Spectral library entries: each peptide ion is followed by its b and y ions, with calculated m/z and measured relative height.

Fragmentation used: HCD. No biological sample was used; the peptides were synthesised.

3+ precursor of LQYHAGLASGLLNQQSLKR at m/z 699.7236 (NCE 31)
mz:175.119 int:34 (y1)
mz:242.150 int:59 (b2)
mz:303.214 int:12 (y2)
mz:316.198 int:2 (y5++)
mz:335.669 int:1 (b6++)
mz:380.227 int:5 (y6++)
mz:392.211 int:2 (b7++)
mz:405.213 int:11 (b3)
mz:427.730 int:3 (b8++)
mz:437.249 int:27 (y7++)
mz:471.246 int:2 (b9++)
mz:493.791 int:29 (y8++)
mz:499.756 int:16 (b10++)
mz:503.330 int:33 (y4)
mz:550.333 int:6 (y9++)
mz:556.298 int:10 (b11++)
mz:578.844 int:8 (y10++)
mz:612.840 int:3 (b12++)
mz:613.309 int:26 (b5)
mz:622.359 int:12 (y11++)
mz:631.389 int:43 (y5)
mz:657.878 int:14 (y12++)
mz:669.862 int:3 (b13++)
mz:670.331 int:11 (b6)
mz:714.420 int:5 (y13++)
mz:733.891 int:6 (b14++)
mz:742.931 int:39 (y14++)
mz:759.447 int:39 (y6)
mz:778.449 int:54 (y15++)
mz:783.415 int:16 (b7)
mz:797.920 int:2 (b15++)
mz:846.979 int:55 (y16++)
mz:854.452 int:17 (b8)
mz:873.490 int:100 (y7)
mz:928.510 int:52 (y17++)
mz:941.484 int:6 (b9)
mz:986.574 int:41 (y8)
mz:992.540 int:2 (y18++)
mz:998.505 int:50 (b10)
mz:1099.658 int:4 (y9)
mz:1111.589 int:46 (b11)
mz:1156.680 int:10 (y10)
mz:1224.674 int:10 (b12)
mz:1243.712 int:9 (y11)
mz:1314.749 int:7 (y12)
mz:1338.716 int:3 (b13)
mz:1427.833 int:1 (y13)
mz:1466.775 int:1 (b14)
mz:1484.854 int:5 (y14)
mz:1555.891 int:4 (y15)

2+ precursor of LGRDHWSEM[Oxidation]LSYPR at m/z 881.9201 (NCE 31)
mz:175.119 int:23 (y1)
mz:272.172 int:32 (y2)
mz:327.214 int:20 (b3)
mz:435.235 int:8 (y3)
mz:442.241 int:100 (b4)
mz:491.230 int:10 (b8++)
mz:522.267 int:14 (y4)
mz:579.300 int:10 (b5)
mz:621.290 int:6 (b10++)
mz:664.806 int:8 (b11++)
mz:765.379 int:14 (b6)
mz:782.387 int:18 (y6)
mz:852.411 int:13 (b7)
mz:981.454 int:28 (b8)
mz:998.461 int:11 (y8)
mz:1321.599 int:24 (y10)
mz:1491.669 int:13 (b12)

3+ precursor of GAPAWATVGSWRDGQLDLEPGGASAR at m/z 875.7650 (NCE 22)
mz:175.119 int:5 (y1)
mz:226.119 int:13 (b3)
mz:297.156 int:26 (b4)
mz:308.164 int:13 (y7++)
mz:372.685 int:3 (y8++)
mz:461.247 int:2 (y5)
mz:483.235 int:32 (b5)
mz:518.268 int:3 (y6)
mz:554.272 int:26 (b6)
mz:615.321 int:67 (y7)
mz:655.320 int:9 (b7)
mz:706.839 int:3 (b14++)
mz:744.363 int:16 (y8)
mz:754.388 int:13 (b8)
mz:770.868 int:8 (b15++)
mz:771.387 int:20 (y15++)
mz:811.410 int:8 (b9)
mz:827.410 int:40 (b16++)
mz:857.448 int:32 (y9)
mz:864.427 int:24 (y16++)
mz:884.924 int:7 (b17++)
mz:898.442 int:3 (b10)
mz:907.943 int:23 (y17++)
mz:936.453 int:100 (y18++)
mz:941.466 int:6 (b18++)
mz:972.474 int:13 (y10)
mz:985.988 int:28 (y19++)
mz:1005.987 int:19 (b19++)
mz:1036.511 int:55 (y20++)
mz:1072.030 int:63 (y21++)
mz:1085.559 int:8 (y11)
mz:1165.070 int:28 (y22++)
mz:1200.588 int:11 (y23++)
mz:1249.115 int:4 (y24++)